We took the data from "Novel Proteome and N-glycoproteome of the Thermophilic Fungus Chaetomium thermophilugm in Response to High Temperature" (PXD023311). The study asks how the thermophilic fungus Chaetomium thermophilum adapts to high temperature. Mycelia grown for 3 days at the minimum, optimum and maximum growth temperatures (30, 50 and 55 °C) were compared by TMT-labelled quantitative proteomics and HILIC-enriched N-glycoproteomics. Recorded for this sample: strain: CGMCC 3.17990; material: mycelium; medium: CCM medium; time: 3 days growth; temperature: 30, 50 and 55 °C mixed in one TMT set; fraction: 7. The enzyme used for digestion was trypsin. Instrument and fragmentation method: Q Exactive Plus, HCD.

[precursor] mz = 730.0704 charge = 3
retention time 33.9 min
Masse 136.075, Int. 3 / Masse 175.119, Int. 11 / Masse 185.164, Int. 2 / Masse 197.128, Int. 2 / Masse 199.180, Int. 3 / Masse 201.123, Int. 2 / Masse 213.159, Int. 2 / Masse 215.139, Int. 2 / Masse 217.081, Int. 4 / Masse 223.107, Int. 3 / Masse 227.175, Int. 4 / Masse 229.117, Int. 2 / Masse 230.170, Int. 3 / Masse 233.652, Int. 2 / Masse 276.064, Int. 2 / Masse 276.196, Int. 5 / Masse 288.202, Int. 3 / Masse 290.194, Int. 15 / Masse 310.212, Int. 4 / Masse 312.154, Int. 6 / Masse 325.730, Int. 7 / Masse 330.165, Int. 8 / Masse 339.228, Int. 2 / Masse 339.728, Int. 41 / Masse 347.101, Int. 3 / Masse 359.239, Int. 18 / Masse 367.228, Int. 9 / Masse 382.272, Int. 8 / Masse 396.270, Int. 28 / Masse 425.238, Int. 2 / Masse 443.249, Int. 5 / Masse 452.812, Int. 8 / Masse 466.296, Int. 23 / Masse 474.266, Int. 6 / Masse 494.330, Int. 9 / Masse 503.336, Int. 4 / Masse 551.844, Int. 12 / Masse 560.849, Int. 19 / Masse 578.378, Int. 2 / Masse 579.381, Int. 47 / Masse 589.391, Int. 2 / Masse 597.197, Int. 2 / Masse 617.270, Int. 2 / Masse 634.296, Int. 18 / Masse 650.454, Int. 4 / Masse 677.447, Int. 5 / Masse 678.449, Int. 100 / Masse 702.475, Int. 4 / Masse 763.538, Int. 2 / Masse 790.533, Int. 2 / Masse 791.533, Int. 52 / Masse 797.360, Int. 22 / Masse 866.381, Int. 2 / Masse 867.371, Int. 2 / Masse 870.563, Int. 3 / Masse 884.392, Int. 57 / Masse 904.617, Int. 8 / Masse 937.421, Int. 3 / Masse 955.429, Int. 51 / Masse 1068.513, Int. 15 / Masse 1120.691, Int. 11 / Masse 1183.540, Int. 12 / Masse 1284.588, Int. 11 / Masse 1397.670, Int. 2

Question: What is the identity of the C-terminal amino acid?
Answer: R, that is, arginine.

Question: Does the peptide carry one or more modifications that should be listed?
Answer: Yes. Reportable: a TMT 6/10/11-plex tag on the N-terminus and carbamidomethylation on C13.

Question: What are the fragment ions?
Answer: b4 at 678.449 | y7 at 884.392 | b5 at 791.533 | y8 at 955.429 | b3 at 579.381 | b4 2+ at 339.728 | b5 2+ at 396.270 | b2 at 466.296 | y6 at 797.360 | b8 2+ at 560.849 | y5 at 634.296 | y3 at 359.239 | b3 2+ at 290.194 | y9 at 1068.513 | b8-H2O 2+ at 551.844 | y10 at 1183.540 | y11 at 1284.588 | b8 at 1120.691 | y1 at 175.119 | b7-H2O 2+ at 494.330 | b1 at 367.228 | b6 at 904.617 | b6 2+ at 452.812 | internal LTD at 330.165 | internal LTD-H2O at 312.154 | y4 at 474.266 | internal ILTD at 443.249 | internal IL at 227.175 | b7 2+ at 503.336 | a4 at 650.454 | internal TD at 217.081 | intact tag at 230.170 | y8-H2O at 937.421 | immonium Y at 136.075 | internal IL-CO at 199.180 | internal C[Carbamidomethyl]DA at 347.101 | y2 at 288.202 | internal LT-H2O at 197.128 | internal LT at 215.139 | internal VL at 213.159 | internal DL-CO at 201.123 | y7-H2O at 866.381 | a5 at 763.538 | internal VL-CO at 185.164 | y5-NH3 at 617.270 | y12 at 1397.670 | internal C[Carbamidomethyl]D at 276.064 | internal DL at 229.117 | b2 2+ at 233.652 | y7-NH3 at 867.371

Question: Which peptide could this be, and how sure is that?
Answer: [TMT6plex]-HVLVILTDLASYC[Carbamidomethyl]DALR
P(correct): 99%

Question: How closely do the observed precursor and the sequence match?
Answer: Computed m/z 730.0714, giving -1.4 ppm error.

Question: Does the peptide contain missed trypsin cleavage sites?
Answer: Missed cleavages: none.